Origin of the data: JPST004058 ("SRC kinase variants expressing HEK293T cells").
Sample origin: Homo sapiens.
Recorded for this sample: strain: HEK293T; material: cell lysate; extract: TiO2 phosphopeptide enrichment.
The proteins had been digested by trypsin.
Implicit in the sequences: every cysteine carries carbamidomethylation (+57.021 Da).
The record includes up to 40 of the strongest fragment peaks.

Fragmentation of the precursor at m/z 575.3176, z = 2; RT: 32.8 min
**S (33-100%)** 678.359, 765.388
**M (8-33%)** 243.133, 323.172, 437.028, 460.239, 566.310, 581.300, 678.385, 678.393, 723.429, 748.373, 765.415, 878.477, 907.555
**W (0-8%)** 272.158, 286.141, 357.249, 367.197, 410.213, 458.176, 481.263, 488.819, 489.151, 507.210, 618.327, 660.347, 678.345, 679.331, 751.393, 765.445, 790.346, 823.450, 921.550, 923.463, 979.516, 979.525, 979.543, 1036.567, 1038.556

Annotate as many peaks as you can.
y5+ (581.30); y6+ (678.36); y7+ (765.39); y8+ (878.48); y9+ (979.53); b3+ (272.16); y6-H2O+ (660.35); y7-NH3+ (748.37); y9-H2O++ (481.26); p-H2O++ (566.31)

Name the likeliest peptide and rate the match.
1. LGTLSPAFSTR [confident, 99%]

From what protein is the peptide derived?
Staphylococcal nuclease domain-containing protein 1 (SND1, Q7KZF4), residues 777 to 787.

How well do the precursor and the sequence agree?
Theoretical m/z = 575.3168, thus error = +1.5 ppm.

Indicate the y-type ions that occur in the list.
y5, y6, y7, y8 and y9.

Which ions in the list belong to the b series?
b3.